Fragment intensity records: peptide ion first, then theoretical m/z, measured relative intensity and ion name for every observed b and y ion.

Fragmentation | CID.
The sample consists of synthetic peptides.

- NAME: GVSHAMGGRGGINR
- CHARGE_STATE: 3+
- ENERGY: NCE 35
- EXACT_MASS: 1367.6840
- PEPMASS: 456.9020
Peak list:
606.804 : 999 "y12++"
494.759 : 528 "y10++"
563.288 : 376 "y11++"
393.720 : 170 "y8++"
381.188 : 62 "b4"
597.793 : 60 "b13++"
427.208 : 51 "b9++"
516.289 : 50 "y5"
157.097 : 40 "b2"
452.225 : 38 "b5"
244.129 : 35 "b3"
175.119 : 33 "y1"
583.266 : 32 "b6"
540.772 : 29 "b12++"
365.209 : 27 "y7++"
459.240 : 24 "y9++"
459.267 : 24 "y4"
640.287 : 14 "b7"
697.309 : 12 "b8"
349.158 : 10 "b8++"
402.246 : 9 "y3"
336.699 : 7 "y6++"
656.339 : 6 "y13++"
289.162 : 6 "y2"
145.085 : 3 "y2++"
729.411 : 3 "y7"
786.433 : 2 "y8"
910.431 : 1 "b10"
967.453 : 1 "b11"
191.098 : 1 "b4++"
230.137 : 1 "y4++"
//

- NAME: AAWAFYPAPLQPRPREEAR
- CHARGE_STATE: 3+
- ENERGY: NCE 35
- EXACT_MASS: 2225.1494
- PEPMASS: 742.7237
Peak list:
758.921 : 999 "y13++"
840.452 : 571 "y14++"
913.987 : 569 "y15++"
949.505 : 391 "y16++"
991.008 : 293 "b17++"
710.330 : 192 "b6"
710.394 : 192 "y12++"
674.876 : 71 "y11++"
547.266 : 68 "b5"
926.486 : 65 "b16++"
400.198 : 58 "b4"
1026.526 : 54 "b18++"
1042.545 : 54 "y17++"
660.342 : 49 "y5"
329.161 : 48 "b3"
569.807 : 38 "y9++"
246.156 : 35 "y2"
757.395 : 31 "y6"
807.382 : 29 "b7"
626.349 : 28 "y10++"
878.420 : 27 "b8"
783.914 : 27 "b14++"
735.388 : 24 "b13++"
913.496 : 22 "y7"
375.199 : 17 "y3"
1010.549 : 17 "y8"
504.241 : 17 "y4"
457.252 : 15 "y7++"
1088.556 : 14 "b10"
505.778 : 14 "y8++"
379.201 : 9 "y6++"
1251.692 : 7 "y10"
1216.615 : 5 "b11"
1078.063 : 4 "y18++"
1348.744 : 4 "y11"
1313.668 : 2 "b12"
1469.769 : 2 "b13"
1419.781 : 1 "y12"
//

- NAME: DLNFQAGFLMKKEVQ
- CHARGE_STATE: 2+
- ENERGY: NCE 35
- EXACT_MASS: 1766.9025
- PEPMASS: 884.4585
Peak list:
875.502 : 999 "y7"
811.424 : 623 "b14++"
826.945 : 598 "y14++"
762.418 : 520 "y6"
1079.592 : 216 "y9"
631.377 : 206 "y5"
770.403 : 201 "y13++"
1150.629 : 176 "y10"
746.347 : 170 "b7"
1006.499 : 168 "b9"
689.325 : 145 "b6"
1265.635 : 126 "b11"
1137.540 : 125 "b10"
713.382 : 122 "y12++"
893.415 : 107 "b8"
697.368 : 104 "b12++"
490.230 : 81 "b4"
1522.772 : 73 "b13"
1278.688 : 64 "y11"
343.161 : 63 "b3"
1393.730 : 62 "b12"
503.282 : 60 "y4"
618.288 : 49 "b5"
633.321 : 43 "b11++"
540.299 : 42 "y9++"
1022.570 : 42 "y8"
1425.756 : 37 "y12"
1621.841 : 35 "b14"
375.187 : 26 "y3"
1539.799 : 22 "y13"
438.255 : 3 "y7++"
//

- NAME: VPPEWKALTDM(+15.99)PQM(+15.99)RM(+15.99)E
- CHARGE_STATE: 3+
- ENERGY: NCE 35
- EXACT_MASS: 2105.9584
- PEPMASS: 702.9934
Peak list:
955.926 : 999 "y15++"
842.878 : 45 "y13++"
823.344 : 39 "y6"
685.791 : 35 "y11++"
970.379 : 31 "y7"
412.175 : 26 "y6++"
569.301 : 21 "b10++"
642.818 : 20 "b11++"
1004.452 : 19 "y16++"
907.400 : 19 "y14++"
485.693 : 17 "y7++"
749.839 : 13 "y12++"
598.232 : 13 "y4"
593.730 : 12 "y9++"
609.303 : 11 "b5"
980.460 : 11 "b16++"
650.273 : 10 "y10++"
1022.567 : 9 "b9"
828.892 : 8 "b14++"
451.197 : 7 "y3"
543.207 : 7 "y8++"
808.435 : 7 "b7"
755.374 : 6 "b13++"
921.519 : 6 "b8"
726.291 : 5 "y5"
1284.629 : 5 "b11"
1137.594 : 4 "b10"
1085.406 : 4 "y8"
423.224 : 4 "b4"
737.398 : 4 "b6"
1186.454 : 4 "y9"
294.181 : 4 "b3"
461.263 : 3 "b8++"
295.096 : 2 "y2"
1370.575 : 2 "y11"
369.203 : 1 "b6++"
197.128 : 1 "b2"
363.649 : 1 "y5++"
226.102 : 1 "y3++"
1299.538 : 1 "y10"
1498.670 : 1 "y12"
//

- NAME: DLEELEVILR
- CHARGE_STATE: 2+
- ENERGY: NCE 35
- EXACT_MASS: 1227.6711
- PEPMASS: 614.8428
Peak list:
629.398 : 999 "y5"
500.355 : 855 "y4"
500.787 : 855 "y8++"
941.483 : 802 "b8"
401.287 : 678 "y3"
871.525 : 677 "y7"
742.482 : 635 "y6"
600.288 : 634 "b5"
288.203 : 633 "y2"
828.399 : 613 "b7"
1000.567 : 596 "y8"
729.330 : 466 "b6"
1054.567 : 437 "b9"
487.203 : 357 "b4"
358.161 : 240 "b3"
229.118 : 180 "b2"
175.119 : 56 "y1"
557.329 : 21 "y9++"
436.266 : 7 "y7++"
371.745 : 7 "y6++"
315.203 : 1 "y5++"
//

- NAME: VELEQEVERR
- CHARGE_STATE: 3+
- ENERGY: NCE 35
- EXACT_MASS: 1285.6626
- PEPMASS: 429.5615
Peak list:
229.118 : 999 "b2"
594.304 : 991 "y9++"
473.241 : 715 "y7++"
408.720 : 221 "y6++"
230.635 : 103 "y3++"
342.202 : 78 "b3"
331.220 : 67 "y2"
166.114 : 50 "y2++"
728.346 : 45 "b6"
280.169 : 42 "y4++"
344.690 : 30 "y5++"
471.245 : 28 "b4"
599.304 : 22 "b5"
175.119 : 21 "y1"
956.457 : 14 "b8"
559.331 : 9 "y4"
556.783 : 5 "b9++"
688.374 : 4 "y5"
460.263 : 4 "y3"
827.415 : 2 "b7"
816.432 : 1 "y6"
//

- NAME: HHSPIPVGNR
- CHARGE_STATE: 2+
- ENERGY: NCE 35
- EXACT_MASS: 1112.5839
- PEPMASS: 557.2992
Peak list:
839.473 : 999 "y8"
752.441 : 561 "y7"
488.770 : 544 "y9++"
275.125 : 507 "b2"
542.305 : 97 "y5"
362.157 : 76 "b3"
572.294 : 32 "b5"
976.532 : 24 "y9"
346.183 : 11 "y3"
768.415 : 9 "b7"
939.480 : 7 "b9"
420.240 : 7 "y8++"
655.389 : 6 "y6"
175.119 : 5 "y1"
384.711 : 4 "b7++"
470.243 : 2 "b9++"
825.437 : 2 "b8"
328.198 : 2 "y6++"
459.210 : 1 "b4"
413.222 : 1 "b8++"
445.252 : 1 "y4"
271.656 : 1 "y5++"
669.347 : 1 "b6"
289.162 : 1 "y2"
376.724 : 1 "y7++"
335.177 : 1 "b6++"
//

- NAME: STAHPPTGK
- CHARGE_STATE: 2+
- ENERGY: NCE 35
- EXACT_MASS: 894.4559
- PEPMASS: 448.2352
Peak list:
499.287 : 999 "y5"
397.183 : 430 "b4"
354.195 : 215 "y7++"
636.346 : 130 "y6"
318.677 : 105 "y6++"
707.383 : 97 "y7"
404.719 : 92 "y8++"
402.235 : 82 "y4"
749.358 : 61 "b8"
147.113 : 52 "y1"
189.087 : 38 "b2"
591.289 : 31 "b6"
692.336 : 28 "b7"
375.182 : 27 "b8++"
494.236 : 27 "b5"
204.134 : 22 "y2"
199.095 : 20 "b4++"
305.182 : 19 "y3"
260.124 : 17 "b3"
250.147 : 13 "y5++"
296.148 : 12 "b6++"
346.672 : 12 "b7++"
808.431 : 1 "y8"
//

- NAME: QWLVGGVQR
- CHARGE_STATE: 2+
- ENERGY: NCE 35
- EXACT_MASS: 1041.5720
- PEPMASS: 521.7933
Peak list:
516.289 : 999 "y5"
615.357 : 366 "y6"
728.441 : 226 "y7"
459.267 : 148 "y4"
428.229 : 98 "b3"
315.145 : 94 "b2"
303.178 : 91 "y2"
364.724 : 56 "y7++"
175.119 : 49 "y1"
402.246 : 35 "y3"
527.298 : 26 "b4"
868.468 : 22 "b8"
457.764 : 22 "y8++"
584.319 : 17 "b5"
740.409 : 13 "b7"
308.182 : 12 "y6++"
914.521 : 12 "y8"
641.341 : 5 "b6"
230.137 : 3 "y4++"
//

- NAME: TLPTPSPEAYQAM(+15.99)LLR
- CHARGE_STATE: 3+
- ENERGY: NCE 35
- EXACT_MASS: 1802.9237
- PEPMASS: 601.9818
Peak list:
619.360 : 999 "y5"
374.213 : 507 "y6++"
747.418 : 418 "y6"
548.323 : 382 "y4"
455.744 : 254 "y7++"
288.203 : 209 "y2"
401.287 : 201 "y3"
201.147 : 150 "y3++"
413.239 : 118 "b4"
694.377 : 113 "b7"
491.263 : 113 "y8++"
175.119 : 111 "y1"
215.139 : 110 "b2"
795.403 : 104 "y14++"
647.827 : 94 "y11++"
310.183 : 94 "y5++"
312.192 : 89 "b3"
510.292 : 89 "b5"
910.482 : 75 "y7"
555.784 : 72 "y9++"
696.353 : 62 "y12++"
746.877 : 55 "y13++"
1057.520 : 50 "b10"
894.457 : 46 "b9"
274.665 : 29 "y4++"
823.420 : 21 "b8"
981.519 : 20 "y8"
597.324 : 14 "b6"
604.311 : 7 "y10++"
1185.579 : 7 "b11"
1110.561 : 5 "y9"
1207.614 : 2 "y10"
//

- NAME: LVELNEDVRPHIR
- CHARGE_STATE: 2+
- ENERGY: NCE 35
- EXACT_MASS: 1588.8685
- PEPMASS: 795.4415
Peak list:
777.484 : 999 "y6"
522.315 : 170 "y4"
624.844 : 166 "y10++"
1068.568 : 113 "b9"
389.246 : 112 "y6++"
1415.764 : 71 "b12"
813.399 : 53 "b7"
892.511 : 36 "y7"
568.302 : 35 "y9++"
698.372 : 32 "b6"
678.416 : 29 "y5"
342.202 : 28 "b3"
689.365 : 28 "y11++"
583.314 : 25 "b10++"
511.281 : 23 "y8++"
569.329 : 23 "b5"
455.286 : 18 "b4"
738.900 : 18 "y12++"
708.386 : 17 "b12++"
288.203 : 13 "y2"
1302.680 : 9 "b11"
425.262 : 9 "y3"
1021.554 : 8 "y8"
446.759 : 7 "y7++"
1135.597 : 7 "y9"
912.467 : 7 "b8"
1248.681 : 6 "y10"
1377.723 : 2 "y11"
1165.621 : 1 "b10"
//

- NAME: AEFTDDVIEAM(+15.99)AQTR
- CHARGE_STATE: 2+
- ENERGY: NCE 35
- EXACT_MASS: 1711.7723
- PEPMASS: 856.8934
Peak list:
822.377 : 999 "y7"
935.461 : 879 "y8"
693.335 : 541 "y6"
622.298 : 345 "y5"
778.325 : 322 "b7"
891.409 : 288 "b8"
475.262 : 254 "y4"
1020.452 : 223 "b9"
756.854 : 207 "y13++"
1091.489 : 174 "b10"
1238.525 : 156 "b11"
1034.530 : 142 "y9"
1149.557 : 130 "y10"
1437.620 : 98 "b13"
1264.584 : 98 "y11"
679.257 : 74 "b6"
1309.562 : 71 "b12"
404.225 : 69 "y3"
1365.631 : 58 "y12"
276.167 : 52 "y2"
564.230 : 49 "b5"
1538.668 : 34 "b14"
821.375 : 22 "y14++"
449.203 : 22 "b4"
683.319 : 20 "y12++"
348.155 : 19 "b3"
1512.700 : 11 "y13"
468.234 : 4 "y8++"
575.282 : 1 "y10++"
//

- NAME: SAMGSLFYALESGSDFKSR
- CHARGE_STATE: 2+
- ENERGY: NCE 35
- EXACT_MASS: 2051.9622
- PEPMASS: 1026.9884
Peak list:
883.427 : 999 "y8"
1196.591 : 997 "y11"
1359.654 : 869 "y12"
1125.553 : 778 "y10"
1012.469 : 724 "y9"
1506.722 : 568 "y13"
537.314 : 488 "y4"
796.395 : 439 "y7"
947.954 : 367 "y17++"
882.434 : 231 "y16++"
739.373 : 153 "y6"
1619.806 : 92 "y14"
928.423 : 92 "b9"
1516.662 : 91 "b15"
810.407 : 91 "y14++"
652.341 : 86 "y5"
853.923 : 80 "y15++"
857.386 : 76 "b8"
1170.550 : 74 "b11"
753.865 : 61 "y13++"
390.246 : 55 "y3"
694.323 : 52 "b7"
1257.582 : 43 "b12"
983.472 : 41 "y18++"
1763.860 : 40 "y16"
563.280 : 38 "y10++"
939.933 : 36 "b18++"
1041.507 : 36 "b10"
547.254 : 35 "b6"
1791.826 : 31 "b17"
1663.731 : 27 "b16"
1706.838 : 24 "y15"
680.331 : 22 "y12++"
896.417 : 21 "b17++"
506.738 : 18 "y9++"
1314.604 : 16 "b13"
347.138 : 15 "b4"
1401.635 : 13 "b14"
434.170 : 13 "b5"
1894.900 : 1 "y17"
290.117 : 1 "b3"
//

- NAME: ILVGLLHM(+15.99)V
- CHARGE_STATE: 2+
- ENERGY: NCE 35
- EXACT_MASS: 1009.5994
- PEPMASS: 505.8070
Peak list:
784.439 : 999 "y7"
227.175 : 463 "b2"
685.370 : 463 "y6"
392.723 : 293 "y7++"
496.349 : 271 "b5"
515.265 : 208 "y4"
402.181 : 158 "y3"
447.267 : 136 "b8++"
326.244 : 118 "b3"
609.433 : 90 "b6"
628.349 : 81 "y5"
383.265 : 75 "b4"
746.492 : 53 "b7"
265.122 : 52 "y2"
449.265 : 51 "y8++"
897.523 : 30 "y8"
893.528 : 28 "b8"
314.678 : 3 "y5++"
343.189 : 2 "y6++"
//